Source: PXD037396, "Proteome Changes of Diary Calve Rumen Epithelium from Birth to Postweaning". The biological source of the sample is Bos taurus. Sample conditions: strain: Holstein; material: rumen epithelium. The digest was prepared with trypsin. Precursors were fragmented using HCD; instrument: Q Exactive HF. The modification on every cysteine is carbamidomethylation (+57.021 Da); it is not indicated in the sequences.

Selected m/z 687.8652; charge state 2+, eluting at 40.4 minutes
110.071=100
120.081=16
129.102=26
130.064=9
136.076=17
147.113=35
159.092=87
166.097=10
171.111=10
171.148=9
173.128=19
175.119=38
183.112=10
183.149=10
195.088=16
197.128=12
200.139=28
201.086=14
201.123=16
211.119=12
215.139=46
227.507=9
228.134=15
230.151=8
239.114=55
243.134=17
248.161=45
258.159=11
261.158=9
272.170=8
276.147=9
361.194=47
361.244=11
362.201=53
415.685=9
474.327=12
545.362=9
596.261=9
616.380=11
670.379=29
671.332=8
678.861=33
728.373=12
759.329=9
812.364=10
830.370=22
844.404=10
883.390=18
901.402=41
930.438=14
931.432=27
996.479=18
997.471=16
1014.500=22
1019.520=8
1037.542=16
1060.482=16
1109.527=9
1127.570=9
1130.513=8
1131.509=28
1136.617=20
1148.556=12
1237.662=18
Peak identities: 147.113 [y1 +K]; 248.161 [y2 +T]; 361.244 [y3 +L]; 474.327 [y4 +L]; 545.362 [y5 +A]; 1037.542 [y9]; 1136.617 [y10 +V]; 1237.662 [y11 +T]; 239.114 [b2 +HT]; 596.261 [b5 +VEE]; 759.329 [b6 +Y]; 830.370 [b7 +A]; 415.685 [b7^2]; 901.402 [b8 +A]; 1014.500 [b9 +L]; 1127.570 [b10 +L]; 129.102 [y1-H2O]; 230.151 [y2-H2O]; 812.364 [b7-H2O]; 883.390 [b8-H2O]; 996.479 [b9-H2O]; 211.119 [a2]; 678.861 [parent-H2O^2]; 173.128 [internal-TV-CO]; 183.112 [internal-TV-H2O]; 197.128 [internal-LT-H2O]; 201.123 [internal-TV]; 215.139 [internal-LT]; 110.071 [imm(H)]; 136.076 [imm(Y)]
Proposed sequence: HTVEEYAALLTK
Reliability: very strong, 99%
Modifications: none; Formula: C62H99N15O20; Calculated mass: 1373.7191 Da; Precursor error: -2.4 ppm; Explained intensity: 52%